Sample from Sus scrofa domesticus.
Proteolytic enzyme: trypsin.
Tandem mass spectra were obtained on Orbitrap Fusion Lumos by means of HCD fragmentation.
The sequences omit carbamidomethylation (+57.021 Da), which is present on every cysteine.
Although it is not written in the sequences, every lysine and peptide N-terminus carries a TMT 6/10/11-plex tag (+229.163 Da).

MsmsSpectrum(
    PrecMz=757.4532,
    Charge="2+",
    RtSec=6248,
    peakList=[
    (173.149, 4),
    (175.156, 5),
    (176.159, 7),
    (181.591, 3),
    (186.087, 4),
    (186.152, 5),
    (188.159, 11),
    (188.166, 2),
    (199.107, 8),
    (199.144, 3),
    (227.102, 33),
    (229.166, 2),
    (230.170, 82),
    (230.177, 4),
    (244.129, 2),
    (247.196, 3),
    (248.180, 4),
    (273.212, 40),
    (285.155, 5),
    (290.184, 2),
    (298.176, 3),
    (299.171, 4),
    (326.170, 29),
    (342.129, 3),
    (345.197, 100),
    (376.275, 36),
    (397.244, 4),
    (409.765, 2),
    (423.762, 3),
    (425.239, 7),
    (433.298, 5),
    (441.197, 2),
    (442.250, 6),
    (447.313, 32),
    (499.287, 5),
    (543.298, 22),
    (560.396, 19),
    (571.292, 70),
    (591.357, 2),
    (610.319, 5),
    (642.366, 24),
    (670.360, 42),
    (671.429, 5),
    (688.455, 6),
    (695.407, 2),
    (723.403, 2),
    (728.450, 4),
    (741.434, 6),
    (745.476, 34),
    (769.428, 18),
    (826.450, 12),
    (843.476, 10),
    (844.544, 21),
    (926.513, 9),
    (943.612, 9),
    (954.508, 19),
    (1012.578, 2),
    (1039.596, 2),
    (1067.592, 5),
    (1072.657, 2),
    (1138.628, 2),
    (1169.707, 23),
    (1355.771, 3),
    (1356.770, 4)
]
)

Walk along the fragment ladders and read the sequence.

Precursor m/z 757.4532, charge 2+, neutral mass 1512.892 Da.

The y series goes from the C-terminus, and its starting value is water plus a proton (19.018):
y1 376.275: +357.257 = K(+229.16)
y2 447.313: +71.038 = A
y3 560.396: +113.083 = L/I
y4 688.455: +128.059 = Q
y5 745.476: +57.021 = G
y6 844.544: +99.068 = V
y7 943.612: +99.068 = V
y8 1072.657: +129.045 = E
y9 1169.707: +97.050 = P
Remainder from the last y ion to MH+: 344.19 = D with the terminal +229.16

From a start of one proton (1.007), the b ions read from the N-terminal end:
b1 345.197: +344.190 = D with the terminal +229.16
b2 442.250: +97.053 = P
b3 571.292: +129.042 = E
b4 670.360: +99.068 = V
b5 769.428: +99.068 = V
b6 826.450: +57.022 = G
b7 954.508: +128.058 = Q
b8 1067.592: +113.084 = L/I
b9 1138.628: +71.036 = A
Taking water and the last b ion from MH+ leaves 357.26 = K(+229.16)

Calculated mass 1512.892 Da; matched peptide DPEVVGQLAK. Caveat: nothing in these steps tells L from I.

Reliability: very high
Fragment ions:
  345.197 b(1)
  230.170 intact tag
  571.292 b(3)
  670.360 b(4)
  376.275 y(1)
  745.476 y(5)
  227.102 int PE
  447.313 y(2)
  326.170 int PEV
  642.366 a(4)
  1169.707 y(9)
  543.298 a(3)
  844.544 y(6)
  560.396 y(3)
  954.508 b(7)
  769.428 b(5)
  826.450 b(6)
  926.513 a(7)
  943.612 y(7)
  199.107 int PE-CO
  425.239 int PEVV
  741.434 a(5)
  688.455 y(4)
  442.250 b(2)
  285.155 int VGQ
  1067.592 b(8)
  671.429 y(4)-NH3
  610.319 int PEVVGQ
  186.087 int GQ
  299.171 int GQL
  728.450 y(5)-NH3
  199.144 int VV
  1138.628 b(9)
  1039.596 a(8)
  1072.657 y(8)